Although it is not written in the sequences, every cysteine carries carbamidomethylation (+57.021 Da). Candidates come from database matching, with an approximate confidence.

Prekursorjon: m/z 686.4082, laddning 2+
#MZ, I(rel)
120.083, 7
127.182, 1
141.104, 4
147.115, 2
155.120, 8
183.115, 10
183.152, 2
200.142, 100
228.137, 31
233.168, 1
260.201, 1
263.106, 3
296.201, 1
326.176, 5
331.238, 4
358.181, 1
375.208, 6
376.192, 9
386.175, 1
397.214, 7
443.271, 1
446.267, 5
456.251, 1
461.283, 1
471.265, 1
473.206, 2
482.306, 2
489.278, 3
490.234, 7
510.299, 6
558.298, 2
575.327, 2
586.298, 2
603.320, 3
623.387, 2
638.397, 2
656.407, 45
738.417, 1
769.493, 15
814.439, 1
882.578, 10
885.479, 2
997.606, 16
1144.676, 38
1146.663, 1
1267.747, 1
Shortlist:
* NIFDLLPIDALK (confidence 99%)
PTMs: none
Formula: C65H106N14O18
Monoisotopic mass: 1370.7810 Da
Explained intensity: 88%
Cleavages seen: 9 of 11
Peak labels: 120.083 F immonium, 147.115 y1+, 200.142 a2+, 228.137 b2+, 260.201 y2+, 263.106 int FD, 326.176 int PID, 331.238 y3+, 358.181 b3-NH3+, 375.208 b3+, 376.192 int IFD, 397.214 int PIDA, 446.267 y4+, 473.206 b4-NH3+, 489.278 int IFDL, 490.234 b4+, 510.299 int PIDAL, 575.327 a5+, 586.298 b5-NH3+, 603.320 b5+, 638.397 y6-H2O+, 656.407 y6+, 769.493 y7+, 882.578 y8+, 997.606 y9+, 1144.676 y10+

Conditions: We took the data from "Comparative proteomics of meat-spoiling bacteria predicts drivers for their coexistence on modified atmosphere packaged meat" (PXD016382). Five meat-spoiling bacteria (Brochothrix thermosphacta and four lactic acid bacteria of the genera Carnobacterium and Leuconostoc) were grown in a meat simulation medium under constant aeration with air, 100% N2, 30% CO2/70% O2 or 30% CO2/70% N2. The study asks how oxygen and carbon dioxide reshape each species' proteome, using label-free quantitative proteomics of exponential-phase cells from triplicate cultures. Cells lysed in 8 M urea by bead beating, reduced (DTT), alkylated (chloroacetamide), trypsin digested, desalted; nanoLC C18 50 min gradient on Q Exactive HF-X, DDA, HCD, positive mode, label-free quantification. The sample: material: bacterial cells; medium: meat simulation medium; time: exponential growth phase. Proteolysis: trypsin. Precursors were fragmented using HCD; instrument: Q Exactive HF-X.